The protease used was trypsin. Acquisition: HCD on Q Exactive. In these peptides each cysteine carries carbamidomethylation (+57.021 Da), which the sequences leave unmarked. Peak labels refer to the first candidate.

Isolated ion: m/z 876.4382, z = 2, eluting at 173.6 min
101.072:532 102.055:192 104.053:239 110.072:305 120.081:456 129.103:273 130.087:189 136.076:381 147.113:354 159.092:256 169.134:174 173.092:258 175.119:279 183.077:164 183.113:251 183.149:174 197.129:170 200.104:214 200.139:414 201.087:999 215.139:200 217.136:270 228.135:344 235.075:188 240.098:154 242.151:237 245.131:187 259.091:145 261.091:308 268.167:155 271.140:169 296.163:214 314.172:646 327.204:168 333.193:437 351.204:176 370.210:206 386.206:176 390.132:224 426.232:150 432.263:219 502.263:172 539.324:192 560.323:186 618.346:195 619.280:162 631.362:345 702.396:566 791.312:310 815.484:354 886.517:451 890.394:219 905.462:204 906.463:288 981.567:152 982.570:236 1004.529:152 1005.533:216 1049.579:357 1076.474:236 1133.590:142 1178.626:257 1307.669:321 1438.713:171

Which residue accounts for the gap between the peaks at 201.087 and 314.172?
Spacing 113.085 -> leucine or isoleucine (L/I), residue mass 113.084.

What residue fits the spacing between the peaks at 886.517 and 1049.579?
They sit 163.062 apart, and that matches tyrosine (Y) (residue mass 163.063).

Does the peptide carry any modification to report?
The answer is no.

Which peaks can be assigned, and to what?
b2 201.087
b3 314.172
y6 702.396
immonium Q 101.072
y8 886.517
y2 333.193
int. QV-28 200.139
immonium Y 136.076
y9 1049.579
y1 147.113
y7 815.484
y5 631.362
int. QV 228.135
y11 1307.669
int. ME 261.091
y1-18 129.103
int. LM-28 217.136
a2 173.092
y10 1178.626
immonium W 159.092
immonium M 104.053
int. MEE 390.132
y3 432.263
b3-18 296.163
int. AQ 200.104
int. AAQV 370.210
a1 102.055
y1-17 130.087
int. LM 245.131
y4 560.323
y12 1438.713
int. AAQ 271.140
int. AIAA 327.204
b2-18 183.077
int. EE 259.091

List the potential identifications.
EALMEEYAIAAQVWK
Match confidence: very strong, 99%

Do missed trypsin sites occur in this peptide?
The peptide contains none.